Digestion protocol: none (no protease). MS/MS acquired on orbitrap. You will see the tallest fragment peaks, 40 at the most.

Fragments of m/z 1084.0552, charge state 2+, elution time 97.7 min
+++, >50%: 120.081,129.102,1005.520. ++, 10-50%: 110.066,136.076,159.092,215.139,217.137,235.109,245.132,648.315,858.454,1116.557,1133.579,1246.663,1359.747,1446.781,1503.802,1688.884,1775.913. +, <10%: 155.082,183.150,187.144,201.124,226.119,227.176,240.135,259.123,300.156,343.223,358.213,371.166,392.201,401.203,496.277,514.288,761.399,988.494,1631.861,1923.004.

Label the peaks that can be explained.
m/z 648.315: y4
m/z 761.399: y5
m/z 1005.520: y7
m/z 1133.579: y8
m/z 1246.663: y9
m/z 1359.747: y10
m/z 1446.781: y11
m/z 1503.802: y12
m/z 1631.861: y13
m/z 1688.884: y14
m/z 1775.913: y15
m/z 245.132: b2
m/z 392.201: b3
m/z 988.494: y7-NH3
m/z 1116.557: y8-NH3
m/z 217.137: a2
m/z 201.124: int SL
m/z 226.119: int QP
m/z 227.176: int LL
m/z 235.109: int FS
m/z 358.213: int PFI
m/z 120.081: Imm-F
m/z 136.076: Imm-Y

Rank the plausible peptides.
* MLFSGQGSLLQPFIYYRF	0.99

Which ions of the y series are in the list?
y4, y5, y7, y8, y9, y10, y11, y12, y13, y14 and y15.

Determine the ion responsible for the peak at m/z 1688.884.
Identity of m/z 1688.884: y14 - the last 14 residues (GQGSLLQPFIYYRF), charge 1+.

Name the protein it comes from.
Transmembrane protein 33 (TMEM33, P57088), residues 174 to 191.